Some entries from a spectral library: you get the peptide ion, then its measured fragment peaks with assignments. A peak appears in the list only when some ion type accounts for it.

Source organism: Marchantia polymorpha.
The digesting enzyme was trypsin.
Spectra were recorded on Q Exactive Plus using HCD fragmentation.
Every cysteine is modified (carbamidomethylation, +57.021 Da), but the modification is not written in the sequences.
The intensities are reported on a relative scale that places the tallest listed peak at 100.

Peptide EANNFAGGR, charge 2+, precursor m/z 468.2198
BEGIN PEAKS
102.055 : 17 a(1)
120.081 : 7 Imm-F
158.092 : 7 y(1)-NH3
173.092 : 28 a(2)
175.118 : 15 y(1)
183.076 : 29 b(2)-H2O
186.086 : 6 internal AN
201.085 : 10 b(2)
229.093 : 10 internal NN
232.139 : 8 y(2)
272.134 : 8 y(3)-NH3
289.161 : 100 y(3)
297.118 : 19 b(3)-H2O
343.171 : 5 y(4)-NH3
360.198 : 99 y(4)
376.159 : 5 internal NNF
411.161 : 14 b(4)-H2O
412.148 : 6 b(4)-NH3
507.267 : 57 y(5)
558.228 : 16 b(5)-H2O
604.284 : 12 y(6)-NH3
621.309 : 30 y(6)
718.326 : 8 y(7)-NH3
735.351 : 33 y(7)
806.384 : 5 y(8)
END PEAKS
Confidence: 0.99

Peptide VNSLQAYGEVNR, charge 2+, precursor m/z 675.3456
BEGIN PEAKS
101.071 : 9 Imm-Q
136.076 : 47 Imm-Y
173.128 : 6 internal SL-CO
175.119 : 21 y(1)
186.123 : 12 a(2)
197.092 : 10 b(2)-NH3
201.123 : 6 internal SL
202.082 : 9 internal NS
207.112 : 30 internal AY-CO
214.118 : 46 b(2)
235.108 : 46 internal AY
242.150 : 7 internal LQ
283.140 : 39 b(3)-H2O
284.121 : 6 b(3)-NH3
289.161 : 6 y(2)
297.155 : 6 internal NSL-H2O
301.151 : 42 b(3)
313.186 : 5 internal LQA
315.165 : 9 internal NSL
388.230 : 8 y(3)
396.223 : 11 b(4)-H2O
459.724 : 8 y(8)-H2O 2+
517.271 : 6 y(4)
525.269 : 6 y(9) 2+
574.294 : 50 y(5)
737.356 : 69 y(6)
808.393 : 100 y(7)
918.432 : 8 y(8)-H2O
919.429 : 21 y(8)-NH3
936.451 : 85 y(8)
1049.539 : 23 y(9)
1136.568 : 41 y(10)
END PEAKS
Confidence: 0.99

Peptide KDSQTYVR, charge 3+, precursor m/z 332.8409
BEGIN PEAKS
101.071 : 8 Imm-Q
112.087 : 16 Imm-R-NH3
136.076 : 88 Imm-Y
158.092 : 13 y(1)-NH3
175.119 : 100 y(1)
226.119 : 7 b(2)-H2O
227.103 : 7 b(2)-NH3
244.130 : 13 b(2)
257.160 : 10 y(2)-NH3
274.187 : 87 y(2)
331.160 : 6 b(3)
437.250 : 42 y(3)
442.190 : 7 b(4)-NH3
538.295 : 9 y(4)
END PEAKS
Confidence: 0.99

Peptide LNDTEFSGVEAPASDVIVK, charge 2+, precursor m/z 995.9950
BEGIN PEAKS
120.081 : 9 Imm-F
129.102 : 13 y(1)-H2O
147.112 : 22 y(1)
228.133 : 24 b(2)
246.180 : 15 y(2)
343.160 : 23 b(3)
359.265 : 13 y(3)
371.155 : 10 internal PASD
426.196 : 10 b(4)-H2O
444.207 : 15 b(4)
458.329 : 14 y(4)
460.167 : 12 internal NDTE
555.240 : 15 b(5)-H2O
573.251 : 17 b(5)
583.305 : 14 internal PASDVI
720.316 : 11 b(6)
828.480 : 100 y(8)
899.517 : 56 y(9)
1010.553 : 10 y(10)-H2O
1028.560 : 82 y(10)
1127.629 : 22 y(11)
1163.528 : 10 b(11)
1184.650 : 69 y(12)
1271.682 : 83 y(13)
1418.747 : 62 y(14)
1547.781 : 15 y(15)
END PEAKS
Confidence: 0.90

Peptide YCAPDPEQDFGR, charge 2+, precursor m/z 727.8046
BEGIN PEAKS
120.081 : 3 Imm-F
136.075 : 27 Imm-Y
175.118 : 3 y(1)
185.091 : 3 internal PD-CO
213.086 : 7 internal PD
232.138 : 3 y(2)
284.123 : 4 internal APD
296.105 : 7 a(2)
324.100 : 31 b(2)
379.207 : 9 y(3)
395.137 : 11 b(3)
424.697 : 12 y(7) 2+
494.231 : 2 y(4)
530.737 : 10 y(9) 2+
566.256 : 11 y(10) 2+
622.292 : 5 y(5)
848.394 : 100 y(7)
963.419 : 6 y(8)
1060.465 : 44 y(9)
1131.502 : 21 y(10)
END PEAKS
Confidence: 0.99